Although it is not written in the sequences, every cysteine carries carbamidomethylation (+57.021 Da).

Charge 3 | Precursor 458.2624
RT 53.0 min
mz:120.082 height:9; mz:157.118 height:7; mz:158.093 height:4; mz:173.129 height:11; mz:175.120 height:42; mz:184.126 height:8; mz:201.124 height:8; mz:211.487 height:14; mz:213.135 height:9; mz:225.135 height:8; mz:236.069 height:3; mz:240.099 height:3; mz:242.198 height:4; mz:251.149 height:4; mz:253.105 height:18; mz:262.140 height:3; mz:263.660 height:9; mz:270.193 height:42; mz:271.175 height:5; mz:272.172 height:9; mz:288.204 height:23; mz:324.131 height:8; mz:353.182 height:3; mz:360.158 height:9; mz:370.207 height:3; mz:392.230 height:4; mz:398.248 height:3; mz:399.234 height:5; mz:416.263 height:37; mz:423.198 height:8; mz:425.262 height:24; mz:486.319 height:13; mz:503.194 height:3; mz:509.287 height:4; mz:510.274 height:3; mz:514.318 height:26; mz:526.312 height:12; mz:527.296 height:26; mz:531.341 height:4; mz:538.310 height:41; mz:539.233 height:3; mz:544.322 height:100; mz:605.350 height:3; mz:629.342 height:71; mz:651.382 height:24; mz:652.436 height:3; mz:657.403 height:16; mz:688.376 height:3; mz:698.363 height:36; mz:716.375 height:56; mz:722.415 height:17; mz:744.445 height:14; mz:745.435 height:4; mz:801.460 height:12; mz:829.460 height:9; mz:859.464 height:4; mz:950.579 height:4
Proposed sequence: RLPFDSLQQLR
Estimated confidence: 99%
Other contenders: none
Modifications: none
Elemental formula: C61H101N19O17
Monoisotopic mass: 1371.7623 Da
Precursor error: +2.2 ppm
Matched intensity: 71%
Cleavages seen: 9 of 10
Protein match: NADH-quinone oxidoreductase (nuoG, Q57DU5)
Species: Brucella abortus
Measured neutral mass: 1371.765 Da
Fragment annotation:
mz:120.082 height:9 ann:immonium F; mz:157.118 height:7 ann:n/a; mz:158.093 height:4 ann:y1-NH3; mz:173.129 height:11 ann:int(SL-CO); mz:175.120 height:42 ann:y1; mz:184.126 height:8 ann:b3++; mz:201.124 height:8 ann:int(SL); mz:211.487 height:14 ann:n/a; mz:213.135 height:9 ann:n/a; mz:225.135 height:8 ann:n/a; mz:236.069 height:3 ann:n/a; mz:240.099 height:3 ann:n/a; mz:242.198 height:4 ann:a2; mz:251.149 height:4 ann:n/a; mz:253.105 height:18 ann:n/a; mz:262.140 height:3 ann:n/a; mz:263.660 height:9 ann:n/a; mz:270.193 height:42 ann:b2; mz:271.175 height:5 ann:y2-NH3; mz:272.172 height:9 ann:n/a; mz:288.204 height:23 ann:y2; mz:324.131 height:8 ann:n/a; mz:353.182 height:3 ann:n/a; mz:360.158 height:9 ann:int(PFD); mz:370.207 height:3 ann:int(LQQ); mz:392.230 height:4 ann:n/a; mz:398.248 height:3 ann:n/a; mz:399.234 height:5 ann:y3-NH3; mz:416.263 height:37 ann:y3; mz:423.198 height:8 ann:n/a; mz:425.262 height:24 ann:n/a; mz:486.319 height:13 ann:a4; mz:503.194 height:3 ann:n/a; mz:509.287 height:4 ann:n/a; mz:510.274 height:3 ann:n/a; mz:514.318 height:26 ann:b4; mz:526.312 height:12 ann:y4-H2O; mz:527.296 height:26 ann:y4-NH3; mz:531.341 height:4 ann:n/a; mz:538.310 height:41 ann:n/a; mz:539.233 height:3 ann:n/a; mz:544.322 height:100 ann:y4; mz:605.350 height:3 ann:n/a; mz:629.342 height:71 ann:b5; mz:651.382 height:24 ann:n/a; mz:652.436 height:3 ann:n/a; mz:657.403 height:16 ann:y5; mz:688.376 height:3 ann:a6; mz:698.363 height:36 ann:b6-H2O; mz:716.375 height:56 ann:b6; mz:722.415 height:17 ann:n/a; mz:744.445 height:14 ann:y6; mz:745.435 height:4 ann:n/a; mz:801.460 height:12 ann:a7; mz:829.460 height:9 ann:b7; mz:859.464 height:4 ann:y7; mz:950.579 height:4 ann:n/a
Looks chimeric with: DHAVDIALLHLR, 3+, precursor 458.26. Ions: 324.131 [b3], 423.198 [b4], 425.262 [y3], 950.579 [y8]

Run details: Sampled organism(s): Brucella abortus. Sample conditions: strain: 104-M; material: cells. Proteins were subjected to digestion with trypsin. Tandem mass spectra were obtained on Q Exactive.